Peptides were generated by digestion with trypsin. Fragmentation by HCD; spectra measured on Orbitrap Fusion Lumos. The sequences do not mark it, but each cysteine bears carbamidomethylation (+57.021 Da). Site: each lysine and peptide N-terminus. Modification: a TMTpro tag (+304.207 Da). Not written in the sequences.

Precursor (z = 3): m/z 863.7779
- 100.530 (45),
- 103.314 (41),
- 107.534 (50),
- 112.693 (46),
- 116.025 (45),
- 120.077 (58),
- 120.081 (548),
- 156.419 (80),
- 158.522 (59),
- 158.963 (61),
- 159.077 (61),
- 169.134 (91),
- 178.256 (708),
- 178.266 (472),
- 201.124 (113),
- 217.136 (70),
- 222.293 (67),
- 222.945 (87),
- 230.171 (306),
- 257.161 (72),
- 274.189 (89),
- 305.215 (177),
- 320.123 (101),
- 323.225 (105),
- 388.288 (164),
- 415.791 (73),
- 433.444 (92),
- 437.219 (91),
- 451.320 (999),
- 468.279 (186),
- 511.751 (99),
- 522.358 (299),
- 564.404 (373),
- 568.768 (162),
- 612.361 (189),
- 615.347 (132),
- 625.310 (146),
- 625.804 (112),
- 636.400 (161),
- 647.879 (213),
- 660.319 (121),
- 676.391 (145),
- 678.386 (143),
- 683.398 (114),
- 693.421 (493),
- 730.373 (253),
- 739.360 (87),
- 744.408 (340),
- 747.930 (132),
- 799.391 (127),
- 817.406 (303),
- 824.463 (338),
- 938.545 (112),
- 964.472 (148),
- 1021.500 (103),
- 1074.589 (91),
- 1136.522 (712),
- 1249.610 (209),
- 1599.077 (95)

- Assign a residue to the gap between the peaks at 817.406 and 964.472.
  Gap 147.066: phenylalanine (F), residue mass 147.068.

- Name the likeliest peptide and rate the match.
  YFDSFGDLSSASAIMGNAK
Confidence: 99%

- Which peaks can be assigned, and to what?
  immonium F = 120.081, SA internal = 159.077, LS internal = 201.124, intact tag = 305.215, FGD internal = 320.123, y1 = 451.320, b1 = 468.279, y2 = 522.358, b2 = 615.347, y3 = 636.400, y4-NH3 = 676.391, y4 = 693.421, b3 = 730.373, b4-H2O = 799.391, b4 = 817.406, y5 = 824.463, b5 = 964.472, b6 = 1021.500, b7 = 1136.522, b8 = 1249.610

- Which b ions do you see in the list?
  b1, b2, b3, b4, b5, b6, b7 and b8.

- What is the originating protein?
  Hemoglobin subunit beta-1 (Hbb-b1, P02088), residues 42 to 60; number of other genes with the same peptide: 3.